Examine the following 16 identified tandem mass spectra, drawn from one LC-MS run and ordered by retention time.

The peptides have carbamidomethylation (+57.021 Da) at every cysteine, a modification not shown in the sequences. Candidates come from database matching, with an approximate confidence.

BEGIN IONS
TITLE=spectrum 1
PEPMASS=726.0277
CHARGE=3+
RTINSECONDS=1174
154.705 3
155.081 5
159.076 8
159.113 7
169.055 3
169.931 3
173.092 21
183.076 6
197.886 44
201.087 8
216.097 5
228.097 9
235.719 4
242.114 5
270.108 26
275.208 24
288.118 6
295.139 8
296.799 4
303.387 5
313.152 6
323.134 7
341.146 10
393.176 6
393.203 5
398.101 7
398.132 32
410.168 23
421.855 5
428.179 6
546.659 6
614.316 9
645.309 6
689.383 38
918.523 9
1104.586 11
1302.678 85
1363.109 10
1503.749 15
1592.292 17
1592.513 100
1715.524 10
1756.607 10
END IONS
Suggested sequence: EASASVQSNPTGETKPTTDKK (fairly high, 90%)
Chemical formula: C89H150N26O37; Precursor mass error: -2.0 ppm; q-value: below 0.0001; Protein's organism: Schistosoma mansoni; Order not fixed by the main ion series: E1-A2, A4-Q7, S8-N9, P10-T11, G12-E13, T14-K15, P16-D19
Fragment annotation:
- y2 +KK, 275.21
- y6, 689.38
- y8 +TK, 918.52
- y10 +GE, 1104.59
- y12 +PT, 1302.68
- y14 +SN, 1503.75
- b2 +EA, 201.09
- b3 +S, 288.12
- b2-H2O, 183.08
- b3-H2O, 270.11
- b4-H2O, 341.15
- b5-H2O, 428.18
- a2, 173.09
- int. AS, 159.08
- int. QS, 216.10
- int. NPT-H2O, 295.14
- int. NPT, 313.15
- int. PTGETK, 614.32

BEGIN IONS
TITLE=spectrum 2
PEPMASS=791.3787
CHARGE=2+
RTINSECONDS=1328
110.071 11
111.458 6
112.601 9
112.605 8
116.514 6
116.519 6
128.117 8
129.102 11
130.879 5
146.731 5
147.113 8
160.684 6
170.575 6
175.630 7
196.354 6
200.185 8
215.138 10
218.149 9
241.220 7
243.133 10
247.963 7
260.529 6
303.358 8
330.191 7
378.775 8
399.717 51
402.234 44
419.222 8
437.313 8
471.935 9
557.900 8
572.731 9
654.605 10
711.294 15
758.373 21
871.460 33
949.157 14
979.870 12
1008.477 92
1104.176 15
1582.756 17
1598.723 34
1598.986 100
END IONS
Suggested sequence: LESDEHLNNQPSAK (fairly high, 90%)
Chemical formula: C65H104N20O26; Precursor mass error: -0.1 ppm; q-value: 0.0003; Protein's organism: Schistosoma mansoni; Order not fixed by the main ion series: L1-E2, S3-H6, N8-Q10, P11-S12
Fragment annotation:
- y1 +K, 147.11
- y2 +A, 218.15
- y4 +PS, 402.23
- y7 +NNQ, 758.37
- y8 +L, 871.46
- b2 +LE, 243.13
- b6, 711.29
- y1-H2O, 129.10
- a2, 215.14
- imm H, 110.07

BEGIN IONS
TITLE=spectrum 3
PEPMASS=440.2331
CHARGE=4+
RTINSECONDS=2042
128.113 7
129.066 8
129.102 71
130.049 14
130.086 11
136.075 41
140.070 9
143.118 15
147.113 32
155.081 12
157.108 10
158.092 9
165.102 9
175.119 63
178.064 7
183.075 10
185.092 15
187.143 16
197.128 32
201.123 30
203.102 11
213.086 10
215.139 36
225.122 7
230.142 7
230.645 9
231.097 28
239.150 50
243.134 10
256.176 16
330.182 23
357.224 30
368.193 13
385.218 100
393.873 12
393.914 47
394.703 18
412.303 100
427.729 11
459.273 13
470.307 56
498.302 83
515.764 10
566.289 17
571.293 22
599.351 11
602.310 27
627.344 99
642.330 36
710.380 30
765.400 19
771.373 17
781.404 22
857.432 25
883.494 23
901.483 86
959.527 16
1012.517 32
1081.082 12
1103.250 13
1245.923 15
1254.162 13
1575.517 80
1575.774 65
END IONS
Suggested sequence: VRELETELEAEQRR (high, 99%)
Chemical formula: C72H124N24O27; Precursor mass error: -2.0 ppm; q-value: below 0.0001; Order not fixed by the main ion series: V1-R2, A10-E11, Q12-R13
Fragment annotation:
- y1 +R, 175.12
- y3 +QR, 459.27
- y3^2, 230.14
- y5^2 +AE, 330.18
- y6^2 +E, 394.70
- y7 +L, 901.48
- y8^2 +E, 515.76
- y9^2 +T, 566.29
- b2 +VR, 256.18
- b3 +E, 385.22
- b4 +L, 498.30
- b5 +E, 627.34
- b7 +TE, 857.43
- y1-H2O, 157.11
- y1-NH3, 158.09
- y4-NH3, 571.29
- y5-NH3, 642.33
- y6-NH3, 771.37
- y8-H2O, 1012.52
- b2-NH3, 239.15
- b3-NH3, 368.19
- b6-H2O, 710.38
- a3, 357.22
- a4, 470.31
- a5, 599.35
- int. ET-CO, 203.10
- int. ET-H2O, 213.09
- int. EL-CO, 215.14
- int. EL-H2O, 225.12
- int. ET, 231.10
- int. EL, 243.13

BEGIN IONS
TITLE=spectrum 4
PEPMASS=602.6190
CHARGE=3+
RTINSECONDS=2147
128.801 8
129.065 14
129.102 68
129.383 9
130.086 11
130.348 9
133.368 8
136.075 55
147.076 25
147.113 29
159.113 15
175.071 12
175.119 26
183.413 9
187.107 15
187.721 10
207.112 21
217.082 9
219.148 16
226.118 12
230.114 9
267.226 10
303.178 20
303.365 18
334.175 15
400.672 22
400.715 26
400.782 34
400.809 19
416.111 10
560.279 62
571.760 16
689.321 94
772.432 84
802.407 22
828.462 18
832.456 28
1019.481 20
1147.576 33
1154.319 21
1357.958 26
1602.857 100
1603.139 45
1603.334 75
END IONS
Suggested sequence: SSDEQLKDTIEQEQR (fairly high, 90%)
Chemical formula: C72H120N22O32; Precursor mass error: -4.8 ppm; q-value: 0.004; Protein's organism: Schistosoma mansoni; Order not fixed by the main ion series: D3-T9, Q12-E13
Fragment annotation:
- y1 +R, 175.12
- y2 +Q, 303.18
- y4 +QE, 560.28
- y5 +E, 689.32
- y6 +I, 802.41
- b2 +SS, 175.07
- a2, 147.08

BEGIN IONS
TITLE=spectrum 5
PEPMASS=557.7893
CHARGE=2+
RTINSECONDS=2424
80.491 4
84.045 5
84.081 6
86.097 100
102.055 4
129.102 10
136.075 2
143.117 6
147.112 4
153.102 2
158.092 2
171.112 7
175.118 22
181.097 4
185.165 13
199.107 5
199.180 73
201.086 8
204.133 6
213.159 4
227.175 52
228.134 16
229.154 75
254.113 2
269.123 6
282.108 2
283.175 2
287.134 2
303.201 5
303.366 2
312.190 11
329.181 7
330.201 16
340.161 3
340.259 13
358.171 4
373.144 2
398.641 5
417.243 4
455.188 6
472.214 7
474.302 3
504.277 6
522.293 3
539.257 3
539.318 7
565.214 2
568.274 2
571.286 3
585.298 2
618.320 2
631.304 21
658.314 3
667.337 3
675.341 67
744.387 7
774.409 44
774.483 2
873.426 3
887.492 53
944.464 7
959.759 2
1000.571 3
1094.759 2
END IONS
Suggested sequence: GLAELPTEER (high, 99%)
Chemical formula: C47H79N13O18; Precursor mass error: -2.3 ppm; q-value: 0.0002; Order not fixed by the main ion series: G1-L2, P6-E9
Fragment annotation:
- y1 +R, 175.12
- y5, 631.30
- y6 +L, 744.39
- y7 +E, 873.43
- y8 +A, 944.46
- b2 +GL, 171.11
- y1-NH3, 158.09
- y2-NH3, 287.13
- b2-H2O, 153.10
- a2, 143.12
- int. LPT, 312.19
- imm E-H2O, 84.05
- imm L/I, 86.10
- imm E, 102.06
Likely co-fragmented peptide: IILVGNSNVGK (2+, m/z 557.33): y1 147.11, y2 204.13, b2 227.18, y3 303.20, b3 340.26, y4 417.24, y5 504.28, y6 618.32, y7 675.34, y8 774.41, y9 887.49, y10 1000.57

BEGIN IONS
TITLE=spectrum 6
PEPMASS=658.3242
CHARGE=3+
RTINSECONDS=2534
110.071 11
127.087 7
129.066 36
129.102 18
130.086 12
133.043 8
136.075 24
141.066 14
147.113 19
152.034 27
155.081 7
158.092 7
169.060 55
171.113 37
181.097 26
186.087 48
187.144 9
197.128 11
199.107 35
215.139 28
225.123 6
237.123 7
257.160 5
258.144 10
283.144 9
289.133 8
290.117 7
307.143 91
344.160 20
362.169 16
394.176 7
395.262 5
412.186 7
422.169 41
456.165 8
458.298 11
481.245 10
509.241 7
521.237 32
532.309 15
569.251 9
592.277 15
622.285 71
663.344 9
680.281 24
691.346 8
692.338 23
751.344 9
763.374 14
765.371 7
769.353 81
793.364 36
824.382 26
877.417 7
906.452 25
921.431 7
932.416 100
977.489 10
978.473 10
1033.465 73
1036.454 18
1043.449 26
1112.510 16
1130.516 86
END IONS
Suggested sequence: ELGCTHILATNACGSLQK (fairly high, 90%)
Chemical formula: C81H137N25O28S2; Precursor mass error: +0.1 ppm; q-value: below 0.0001; Order not fixed by the main ion series: E1-A9, G14-S15, L16-Q17
Fragment annotation:
- y1 +K, 147.11
- y5, 532.31
- y6 +C, 692.34
- y7 +A, 763.37
- y8 +N, 877.42
- y9 +T, 978.47
- b15^2, 793.36
- y1-H2O, 129.10
- y1-NH3, 130.09
- y2-H2O, 257.16
- y2-NH3, 258.14
- b2-H2O, 225.12
- b6-H2O, 680.28
- b8-H2O, 906.45
- b9-H2O, 977.49
- a2, 215.14
- imm H, 110.07
- imm C(cam), 133.04
Likely co-fragmented peptide: GQPTYFTVDCK (2+, m/z 658.30): b2 186.09, y2 307.14, y3 422.17, y4 521.24, y5 622.29, y6 769.35, y7 932.42, y8 1033.47, y9 1130.52

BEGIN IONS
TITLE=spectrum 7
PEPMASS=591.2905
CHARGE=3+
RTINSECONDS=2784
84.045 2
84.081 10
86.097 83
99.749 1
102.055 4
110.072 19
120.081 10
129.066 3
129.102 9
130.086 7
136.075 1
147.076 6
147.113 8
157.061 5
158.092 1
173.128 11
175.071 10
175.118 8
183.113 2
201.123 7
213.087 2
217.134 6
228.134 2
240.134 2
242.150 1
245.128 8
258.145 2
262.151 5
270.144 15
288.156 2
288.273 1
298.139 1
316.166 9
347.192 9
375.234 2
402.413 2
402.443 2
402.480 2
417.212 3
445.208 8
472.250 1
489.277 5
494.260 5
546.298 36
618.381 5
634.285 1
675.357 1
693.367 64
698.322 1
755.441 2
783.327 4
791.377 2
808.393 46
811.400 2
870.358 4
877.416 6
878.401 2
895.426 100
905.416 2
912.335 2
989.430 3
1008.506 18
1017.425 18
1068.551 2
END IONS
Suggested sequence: [Gln->pyro-Glu]-QTDSRPDSFHLLSSAK (fairly high, 90%)
Chemical formula: C76H118N22O27; Precursor mass error: -2.3 ppm; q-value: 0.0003; Protein's organism: Schistosoma mansoni; Order not fixed by the main ion series: Q1-T2, D3-D7, L12-A15
Fragment annotation:
- y1 +K, 147.11
- y6, 618.38
- y7 +H, 755.44
- b2 +[Gln->pyro-Glu]-QT, 213.09
- b7, 783.33
- b8 +S, 870.36
- b9 +F, 1017.43
- b11^2 +HL, 634.29
- y1-H2O, 129.10
- y1-NH3, 130.09
- y2-NH3, 201.12
- y3-NH3, 288.16
- a1, 84.05
- a9, 989.43
- imm K-NH3, 84.08
- imm L/I, 86.10
- imm H, 110.07
- imm F, 120.08
Likely co-fragmented peptide: SSLSDFGNISR (2+, m/z 591.79): b2 175.07, y1 175.12, y2 262.15, y3 375.23, y4 489.28, y5 546.30, y6 693.37, y7 808.39, y8 895.43, y9 1008.51

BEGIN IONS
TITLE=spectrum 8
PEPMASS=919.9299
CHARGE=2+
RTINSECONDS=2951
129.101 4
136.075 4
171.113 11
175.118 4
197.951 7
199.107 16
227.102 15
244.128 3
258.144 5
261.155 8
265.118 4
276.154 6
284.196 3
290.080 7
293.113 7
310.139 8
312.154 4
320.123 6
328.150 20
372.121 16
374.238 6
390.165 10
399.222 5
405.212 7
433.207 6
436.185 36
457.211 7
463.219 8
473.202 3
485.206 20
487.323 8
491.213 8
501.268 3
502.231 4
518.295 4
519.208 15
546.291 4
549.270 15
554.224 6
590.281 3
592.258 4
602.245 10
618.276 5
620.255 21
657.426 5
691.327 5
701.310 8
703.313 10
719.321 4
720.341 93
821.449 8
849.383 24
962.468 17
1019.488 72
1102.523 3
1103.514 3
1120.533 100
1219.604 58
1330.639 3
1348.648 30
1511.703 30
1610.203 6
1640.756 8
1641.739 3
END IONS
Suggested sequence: TPEYEVTGLEPGNNYR (high, 99%)
Chemical formula: C80H119N21O29; Precursor mass error: -1.6 ppm; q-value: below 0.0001; Order not fixed by the main ion series: T1-P2, P11-Y15
Fragment annotation:
- y1 +R, 175.12
- y6, 720.34
- y7 +E, 849.38
- y8 +L, 962.47
- y9 +G, 1019.49
- y10 +T, 1120.53
- y11 +V, 1219.60
- y12 +E, 1348.65
- y13 +Y, 1511.70
- y14 +E, 1640.76
- b2 +TP, 199.11
- b3 +E, 328.15
- b4 +Y, 491.21
- b5 +E, 620.26
- b6 +V, 719.32
- y6-NH3, 703.31
- y10-H2O, 1102.52
- y10-NH3, 1103.51
- y12-H2O, 1330.64
- b3-H2O, 310.14
- b4-H2O, 473.20
- b5-H2O, 602.25
- b6-H2O, 701.31
- a2, 171.11
- a4, 463.22
- a5, 592.26
- a6, 691.33
- int. PE, 227.10
- int. VTG, 258.14
- int. EY-CO, 265.12
- int. EY, 293.11
- int. PEY, 390.17
- int. PEYE, 519.21
- int. PEYEV, 618.28
- imm Y, 136.08

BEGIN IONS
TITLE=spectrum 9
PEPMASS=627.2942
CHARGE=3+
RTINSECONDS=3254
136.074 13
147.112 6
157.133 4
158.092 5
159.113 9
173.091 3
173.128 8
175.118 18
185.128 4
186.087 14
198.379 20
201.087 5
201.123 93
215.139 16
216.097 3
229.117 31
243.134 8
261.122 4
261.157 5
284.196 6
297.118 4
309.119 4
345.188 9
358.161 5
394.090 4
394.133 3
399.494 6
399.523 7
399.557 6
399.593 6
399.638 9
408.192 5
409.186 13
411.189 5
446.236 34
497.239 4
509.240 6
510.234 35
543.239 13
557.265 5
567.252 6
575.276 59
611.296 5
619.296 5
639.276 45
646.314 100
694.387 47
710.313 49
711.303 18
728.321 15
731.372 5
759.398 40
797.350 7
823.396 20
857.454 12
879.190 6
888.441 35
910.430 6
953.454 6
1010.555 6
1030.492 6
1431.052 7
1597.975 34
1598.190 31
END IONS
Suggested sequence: DLENANASLELAETSM[Oxidation]R (high, 99%)
Chemical formula: C75H126N22O32S; Precursor mass error: -1.1 ppm; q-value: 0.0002; Order not fixed by the main ion series: D1-L2, N4-A5, N6-A7, S8-E10, S15-M16
Fragment annotation:
- y1 +R, 175.12
- y3 +SM[Oxidation], 409.19
- y4 +T, 510.23
- y5 +E, 639.28
- y6 +A, 710.31
- y7 +L, 823.40
- b2 +DL, 229.12
- b3 +E, 358.16
- b5 +NA, 543.24
- b7 +NA, 728.32
- y1-NH3, 158.09
- y3-CH4SO, 345.19
- y4-CH4SO, 446.24
- y5-CH4SO, 575.28
- y6-CH4SO, 646.31
- y7-CH4SO, 759.40
- y8-CH4SO, 888.44
- b9-H2O, 910.43
- a2, 201.12

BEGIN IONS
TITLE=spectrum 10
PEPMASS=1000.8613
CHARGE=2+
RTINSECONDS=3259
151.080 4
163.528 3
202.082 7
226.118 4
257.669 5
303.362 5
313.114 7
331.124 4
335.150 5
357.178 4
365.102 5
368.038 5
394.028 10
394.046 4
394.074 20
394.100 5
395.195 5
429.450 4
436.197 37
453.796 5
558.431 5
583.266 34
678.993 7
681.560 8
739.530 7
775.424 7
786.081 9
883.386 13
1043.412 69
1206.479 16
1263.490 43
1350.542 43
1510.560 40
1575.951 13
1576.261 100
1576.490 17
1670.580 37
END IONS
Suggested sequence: NSECCSGYCNWFTCR (high, 99%)
Chemical formula: C80H113N25O28S4; Precursor mass error: +0.5 ppm; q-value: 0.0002; Protein's organism: Schistosoma mansoni; Order not fixed by the main ion series: N1-S2, N10-W11, C14-R15
Fragment annotation:
- y2 +CR, 335.15
- y3 +T, 436.20
- y4 +F, 583.27
- y6 +NW, 883.39
- y7 +C, 1043.41
- y8 +Y, 1206.48
- y9 +G, 1263.49
- y10 +S, 1350.54
- y11 +C, 1510.56
- y12 +C, 1670.58
- b2 +NS, 202.08
- b3 +E, 331.12
- b3-H2O, 313.11

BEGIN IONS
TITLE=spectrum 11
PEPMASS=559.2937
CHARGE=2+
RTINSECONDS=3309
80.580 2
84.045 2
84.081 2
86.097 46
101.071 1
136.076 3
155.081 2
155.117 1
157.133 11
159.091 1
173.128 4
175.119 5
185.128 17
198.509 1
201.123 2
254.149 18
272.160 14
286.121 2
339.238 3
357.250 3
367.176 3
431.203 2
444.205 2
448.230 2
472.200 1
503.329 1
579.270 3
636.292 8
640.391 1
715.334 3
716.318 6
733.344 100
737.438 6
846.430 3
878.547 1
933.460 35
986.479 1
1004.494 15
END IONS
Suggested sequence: IASLPGMWSR (high, 99%)
Chemical formula: C50H80N14O13S; Precursor mass error: -1.9 ppm; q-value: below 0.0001; Order not fixed by the main ion series: W8-S9
Fragment annotation:
- y1 +R, 175.12
- y3 +WS, 448.23
- y4 +M, 579.27
- y5 +G, 636.29
- y6 +P, 733.34
- y6^2, 367.18
- y7 +L, 846.43
- y8 +S, 933.46
- y9 +A, 1004.49
- b2 +IA, 185.13
- b3 +S, 272.16
- y3-NH3, 431.20
- y6-H2O, 715.33
- y6-NH3, 716.32
- y9-H2O, 986.48
- b3-H2O, 254.15
- a2, 157.13
- int. PG, 155.08
- int. SL-CO, 173.13
- int. SL, 201.12
- int. PGM, 286.12
- int. PGMW, 472.20
- imm L/I, 86.10
- imm W, 159.09

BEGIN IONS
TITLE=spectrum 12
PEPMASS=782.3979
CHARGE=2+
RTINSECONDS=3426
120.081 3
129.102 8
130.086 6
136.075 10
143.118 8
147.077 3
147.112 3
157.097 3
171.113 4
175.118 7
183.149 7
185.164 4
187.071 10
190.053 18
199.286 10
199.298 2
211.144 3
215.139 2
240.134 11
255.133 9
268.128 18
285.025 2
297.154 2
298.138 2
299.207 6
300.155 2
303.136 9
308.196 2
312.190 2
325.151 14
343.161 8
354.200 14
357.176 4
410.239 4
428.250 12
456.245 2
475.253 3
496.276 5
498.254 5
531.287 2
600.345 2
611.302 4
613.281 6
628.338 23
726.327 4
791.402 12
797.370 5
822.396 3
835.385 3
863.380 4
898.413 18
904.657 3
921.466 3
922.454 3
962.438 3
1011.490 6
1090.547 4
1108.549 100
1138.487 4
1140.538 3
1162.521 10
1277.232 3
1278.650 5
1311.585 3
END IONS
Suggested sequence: EGVGLPLTADDSYVK (high, 99%)
Chemical formula: C69H110N16O25; Precursor mass error: -1.0 ppm; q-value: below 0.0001; Protein's organism: Schistosoma mansoni; Order not fixed by the main ion series: E1-G2, S12-V14
Fragment annotation:
- y1 +K, 147.11
- y4 +SYV, 496.28
- y5 +D, 611.30
- y6 +D, 726.33
- y7 +A, 797.37
- y8 +T, 898.41
- y9 +L, 1011.49
- y10 +P, 1108.55
- y12 +GL, 1278.65
- b2 +EG, 187.07
- b4 +VG, 343.16
- b5 +L, 456.25
- y1-H2O, 129.10
- y1-NH3, 130.09
- y10-H2O, 1090.55
- b3-H2O, 268.13
- b4-H2O, 325.15
- a5, 428.25
- int. GL-CO, 143.12
- int. GV, 157.10
- int. GL, 171.11
- int. LP-CO, 183.15
- int. LP, 211.14
- int. LT, 215.14
- int. PLT, 312.19
- int. PLTAD, 498.25
- int. PLTADD, 613.28
- imm Y, 136.08
Likely co-fragmented peptide: KDLYSNTVLSGGSTMYPGIADR (3+, m/z 782.39): y1 175.12, y5 531.29, y6 628.34, y7 791.40, b7 822.40, b8 921.47

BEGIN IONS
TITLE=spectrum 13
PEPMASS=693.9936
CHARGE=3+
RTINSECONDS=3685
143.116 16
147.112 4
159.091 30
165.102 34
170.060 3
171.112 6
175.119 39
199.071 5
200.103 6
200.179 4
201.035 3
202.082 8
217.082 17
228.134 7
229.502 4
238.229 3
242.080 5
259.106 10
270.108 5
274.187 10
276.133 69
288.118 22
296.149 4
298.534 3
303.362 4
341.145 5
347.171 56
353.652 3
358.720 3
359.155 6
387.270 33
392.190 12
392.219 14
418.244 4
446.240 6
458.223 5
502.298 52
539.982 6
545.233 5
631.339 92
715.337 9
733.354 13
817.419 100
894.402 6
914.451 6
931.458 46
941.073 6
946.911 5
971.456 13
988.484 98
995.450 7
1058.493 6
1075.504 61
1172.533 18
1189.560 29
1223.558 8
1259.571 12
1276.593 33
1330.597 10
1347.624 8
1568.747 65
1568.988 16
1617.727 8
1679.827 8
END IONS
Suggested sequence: FQAVSEAASNSGNWEDLVR (high, 99%)
Chemical formula: C89H134N26O32; Precursor mass error: -3.3 ppm; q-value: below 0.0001; Protein's organism: Schistosoma mansoni; Order not fixed by the main ion series: F1-Q2, S5-A7
Fragment annotation:
- y1 +R, 175.12
- y2 +V, 274.19
- y3 +L, 387.27
- y4 +D, 502.30
- y5 +E, 631.34
- y6 +W, 817.42
- y7 +N, 931.46
- y8 +G, 988.48
- y9 +S, 1075.50
- y10 +N, 1189.56
- y11 +S, 1276.59
- y12 +A, 1347.62
- b2 +FQ, 276.13
- b3 +A, 347.17
- b4 +V, 446.24
- b7 +SEA, 733.35
- y8-NH3, 971.46
- y9-NH3, 1058.49
- y10-NH3, 1172.53
- y11-NH3, 1259.57
- y12-NH3, 1330.60
- b2-NH3, 259.11
- b7-H2O, 715.34
- a4, 418.24
- int. AV-CO, 143.12
- int. AV, 171.11
- int. SE-H2O, 199.07
- int. QA, 200.10
- int. SN, 202.08
- int. SE, 217.08
- int. SEA-H2O, 270.11
- int. SEA, 288.12
- int. SEAA, 359.16
- imm W, 159.09

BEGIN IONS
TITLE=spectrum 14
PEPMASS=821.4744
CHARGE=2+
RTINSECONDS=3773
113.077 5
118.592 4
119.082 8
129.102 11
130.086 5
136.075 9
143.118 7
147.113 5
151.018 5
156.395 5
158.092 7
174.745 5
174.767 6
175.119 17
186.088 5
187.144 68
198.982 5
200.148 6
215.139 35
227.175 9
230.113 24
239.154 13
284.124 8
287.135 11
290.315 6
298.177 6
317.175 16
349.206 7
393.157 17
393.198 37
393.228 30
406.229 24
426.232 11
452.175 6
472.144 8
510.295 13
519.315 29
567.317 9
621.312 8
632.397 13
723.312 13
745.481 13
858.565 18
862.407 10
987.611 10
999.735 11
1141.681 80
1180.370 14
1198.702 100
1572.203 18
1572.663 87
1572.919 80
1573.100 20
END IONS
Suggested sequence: TITQGPGELLIIGTTK (high, 99%)
Chemical formula: C73H128N18O24; Precursor mass error: -0.4 ppm; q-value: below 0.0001; Order not fixed by the main ion series: T1-I2, T3-Q4, P6-G7
Fragment annotation:
- y1 +K, 147.11
- y3 +TT, 349.21
- y4 +G, 406.23
- y5 +I, 519.32
- y6 +I, 632.40
- y7 +L, 745.48
- y8 +L, 858.57
- y9 +E, 987.61
- y11 +PG, 1141.68
- y12 +G, 1198.70
- b2 +TI, 215.14
- y1-H2O, 129.10
- y1-NH3, 130.09
- b3-H2O, 298.18
- b4-H2O, 426.23
- a2, 187.14
- int. QG-CO, 158.09
- int. QG, 186.09
- int. LL, 227.18
- int. TQ, 230.11
- int. PGE, 284.12
- int. TQG, 287.14
- int. PGELL, 510.30

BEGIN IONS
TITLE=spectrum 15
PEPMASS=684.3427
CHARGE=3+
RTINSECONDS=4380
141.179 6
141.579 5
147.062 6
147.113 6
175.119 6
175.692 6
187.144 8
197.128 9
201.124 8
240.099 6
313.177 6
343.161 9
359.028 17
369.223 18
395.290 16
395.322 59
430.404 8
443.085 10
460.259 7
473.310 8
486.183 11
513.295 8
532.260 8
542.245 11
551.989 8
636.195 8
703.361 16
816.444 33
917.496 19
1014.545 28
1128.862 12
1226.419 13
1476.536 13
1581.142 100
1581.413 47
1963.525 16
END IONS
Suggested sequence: ESATDILSGYPTLDDLNVK (fairly high, 90%)
Chemical formula: C89H143N21O34; Precursor mass error: -2.1 ppm; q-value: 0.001; Protein's organism: Schistosoma mansoni; Order not fixed by the main ion series: E1-Y10, L16-V18
Fragment annotation:
- y1 +K, 147.11
- y4 +LNV, 473.31
- y6 +DD, 703.36
- y7 +L, 816.44
- y8 +T, 917.50
- y9 +P, 1014.55
- b5-H2O, 486.18
- int. DLN, 343.16
- int. PTLDD, 542.25

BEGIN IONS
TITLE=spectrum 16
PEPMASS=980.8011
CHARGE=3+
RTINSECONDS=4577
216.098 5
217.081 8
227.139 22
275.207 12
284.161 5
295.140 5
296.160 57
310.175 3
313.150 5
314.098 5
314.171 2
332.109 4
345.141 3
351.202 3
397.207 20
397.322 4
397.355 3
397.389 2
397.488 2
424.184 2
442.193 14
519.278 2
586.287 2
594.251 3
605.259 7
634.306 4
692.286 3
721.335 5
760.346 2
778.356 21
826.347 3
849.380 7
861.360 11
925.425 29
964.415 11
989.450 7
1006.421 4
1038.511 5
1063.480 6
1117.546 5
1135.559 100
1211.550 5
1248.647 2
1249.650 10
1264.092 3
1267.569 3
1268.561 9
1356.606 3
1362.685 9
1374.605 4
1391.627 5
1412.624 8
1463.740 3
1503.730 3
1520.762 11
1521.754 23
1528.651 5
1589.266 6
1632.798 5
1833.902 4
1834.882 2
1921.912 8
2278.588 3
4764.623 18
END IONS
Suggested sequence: [Acetyl]-ALSTPSQEYSWQGTNLPLFGSDEDKK (high, 99%)
Chemical formula: C130H194N32O46; Precursor mass error: -0.3 ppm; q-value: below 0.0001; Protein's organism: Schistosoma mansoni; Order not fixed by the main ion series: A1-L2, T4-Y9, W11-Q12, E23-D24
Fragment annotation:
- y2 +KK, 275.21
- y4 +ED, 519.28
- y5 +D, 634.31
- y6 +S, 721.34
- y7 +G, 778.36
- y8 +F, 925.43
- y9 +L, 1038.51
- y10 +P, 1135.56
- y11 +L, 1248.65
- y12 +N, 1362.69
- y13 +T, 1463.74
- y14 +G, 1520.76
- y16 +WQ, 1834.88
- y17 +S, 1921.91
- b2 +[Acetyl]-AL, 227.14
- b3 +S, 314.17
- y7-H2O, 760.35
- y10-H2O, 1117.55
- y14-NH3, 1503.73
- b3-H2O, 296.16
- b4-H2O, 397.21
- int. SQ, 216.10
- int. PSQ-H2O, 295.14
- int. PSQ, 313.15
- int. SDE-H2O, 314.10
- int. SDE, 332.11
- int. SQE, 345.14
- int. PSQE, 442.19
- int. PSQEY, 605.26
- int. PSQEYS, 692.29

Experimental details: The sample was taken from Schistosoma mansoni. The digesting enzyme was trypsin. Note that the instrument was Q Exactive HF.